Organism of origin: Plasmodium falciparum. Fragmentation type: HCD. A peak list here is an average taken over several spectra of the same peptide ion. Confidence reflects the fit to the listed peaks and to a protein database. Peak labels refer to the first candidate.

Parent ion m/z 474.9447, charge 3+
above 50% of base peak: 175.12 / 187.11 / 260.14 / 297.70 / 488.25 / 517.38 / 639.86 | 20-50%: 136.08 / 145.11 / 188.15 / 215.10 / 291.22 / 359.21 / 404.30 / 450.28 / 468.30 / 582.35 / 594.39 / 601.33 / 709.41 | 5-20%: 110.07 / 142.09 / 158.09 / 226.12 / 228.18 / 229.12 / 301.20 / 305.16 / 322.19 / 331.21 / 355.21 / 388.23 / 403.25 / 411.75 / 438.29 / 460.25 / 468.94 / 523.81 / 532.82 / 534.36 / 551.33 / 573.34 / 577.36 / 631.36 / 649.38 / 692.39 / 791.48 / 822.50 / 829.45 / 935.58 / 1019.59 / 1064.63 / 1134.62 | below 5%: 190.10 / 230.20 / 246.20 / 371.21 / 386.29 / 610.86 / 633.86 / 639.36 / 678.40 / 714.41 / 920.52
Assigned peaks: 175.12: y1 +R | 322.19: y2 +F | 594.39: y3 +K(itraq4) | 297.70: y3²⁺ | 709.41: y4 +D | 355.21: y4²⁺ | 822.50: y5 +I | 411.75: y5²⁺ | 935.58: y6 +L | 468.30: y6²⁺ | 1064.63: y7 +E | 532.82: y7²⁺ | 582.35: y8²⁺ +V | 260.14: b1 +(itraq4)-D | 359.21: b2 +V | 488.25: b3 +E | 601.33: b4 +L | 714.41: b5 +I | 829.45: b6 +D | 551.33: b7²⁺ +K(itraq4) | 158.09: y1-NH3 | 305.16: y2-NH3 | 577.36: y3-NH3 | 692.39: y4-NH3 | 523.81: y7-H2O²⁺ | 331.21: a2 | 460.25: a3 | 573.34: a4 | 468.94: p-H2O³⁺ | 229.12: int(VE) | 388.23: int(DK(itraq4)) | 145.11: whole tag
Sequence: (itraq4)-DVELIDK(itraq4)FR - high
Mods: an iTRAQ 4-plex tag on the N-terminus and an iTRAQ 4-plex tag on K7; Chemical formula: C59[13C]6H107N15[15N]2O18; Order not fixed by the main ion series: none